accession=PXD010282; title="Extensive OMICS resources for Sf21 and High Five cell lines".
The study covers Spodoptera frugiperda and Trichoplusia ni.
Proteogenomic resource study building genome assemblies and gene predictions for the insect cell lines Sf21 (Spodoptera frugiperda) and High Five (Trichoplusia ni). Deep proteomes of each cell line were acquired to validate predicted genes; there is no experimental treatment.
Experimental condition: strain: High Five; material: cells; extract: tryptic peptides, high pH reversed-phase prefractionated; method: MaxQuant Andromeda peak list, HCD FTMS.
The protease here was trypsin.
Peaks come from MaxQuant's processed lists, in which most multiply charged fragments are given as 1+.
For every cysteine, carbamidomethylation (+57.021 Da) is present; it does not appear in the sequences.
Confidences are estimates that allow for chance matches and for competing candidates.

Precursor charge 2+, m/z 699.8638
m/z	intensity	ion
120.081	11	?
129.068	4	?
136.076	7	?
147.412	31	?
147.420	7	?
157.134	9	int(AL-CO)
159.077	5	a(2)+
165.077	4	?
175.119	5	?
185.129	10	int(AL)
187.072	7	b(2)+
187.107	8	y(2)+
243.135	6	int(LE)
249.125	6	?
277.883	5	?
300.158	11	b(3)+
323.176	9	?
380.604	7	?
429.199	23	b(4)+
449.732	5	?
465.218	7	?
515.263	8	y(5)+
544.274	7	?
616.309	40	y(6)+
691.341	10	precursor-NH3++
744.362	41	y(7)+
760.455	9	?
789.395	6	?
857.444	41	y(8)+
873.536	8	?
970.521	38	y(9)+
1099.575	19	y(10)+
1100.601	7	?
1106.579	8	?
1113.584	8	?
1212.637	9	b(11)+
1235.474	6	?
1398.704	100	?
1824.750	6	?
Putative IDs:
* N(deam)ALELLQTGRDPA (high)
Elemental formula: C59H99N17O22 | Precursor error: -1.4 ppm | Share of listed intensity explained: 51% | Bond coverage: 8 of 12 | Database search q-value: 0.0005